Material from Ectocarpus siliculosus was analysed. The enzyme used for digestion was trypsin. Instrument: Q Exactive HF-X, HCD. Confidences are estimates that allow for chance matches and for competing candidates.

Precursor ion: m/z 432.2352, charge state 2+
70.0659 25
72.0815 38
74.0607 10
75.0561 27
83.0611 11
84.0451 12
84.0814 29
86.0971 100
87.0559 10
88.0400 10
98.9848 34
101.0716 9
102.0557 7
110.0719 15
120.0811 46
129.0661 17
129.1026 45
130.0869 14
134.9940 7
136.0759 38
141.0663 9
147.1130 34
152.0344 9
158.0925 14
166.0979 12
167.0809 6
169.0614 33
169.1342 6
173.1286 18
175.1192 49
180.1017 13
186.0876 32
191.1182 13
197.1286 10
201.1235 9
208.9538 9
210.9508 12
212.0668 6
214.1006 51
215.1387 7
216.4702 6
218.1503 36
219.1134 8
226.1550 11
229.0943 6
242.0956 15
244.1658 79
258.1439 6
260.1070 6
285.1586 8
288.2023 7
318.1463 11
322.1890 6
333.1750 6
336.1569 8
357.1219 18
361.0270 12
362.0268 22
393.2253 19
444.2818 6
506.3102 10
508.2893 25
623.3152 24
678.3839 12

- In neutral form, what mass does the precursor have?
  The expression (m/z − 1.00728) × 2 evaluates to 862.456 Da.

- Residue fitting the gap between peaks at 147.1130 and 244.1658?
  With a residue mass of 97.0528, proline (P) matches the gap of 97.0528.

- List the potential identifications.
  GQSFTVPK
Confidence: 95%
Next best: none in contention

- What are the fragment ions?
  244.17 [y2], 120.08 [immonium F], 129.10 [y1-H2O], 72.08 [immonium V], 147.11 [y1], 169.06 [b2-NH3], 186.09 [b2], 84.08 [immonium K-NH3], 70.07 [immonium P], 158.09 [a2], 130.09 [y1-NH3], 678.38 [y6], 84.05 [immonium Q-NH3], 226.16 [y2-H2O], 318.15 [SFT-H2O internal], 74.06 [immonium T], 101.07 [immonium Q], 336.16 [SFT internal], 444.28 [y4]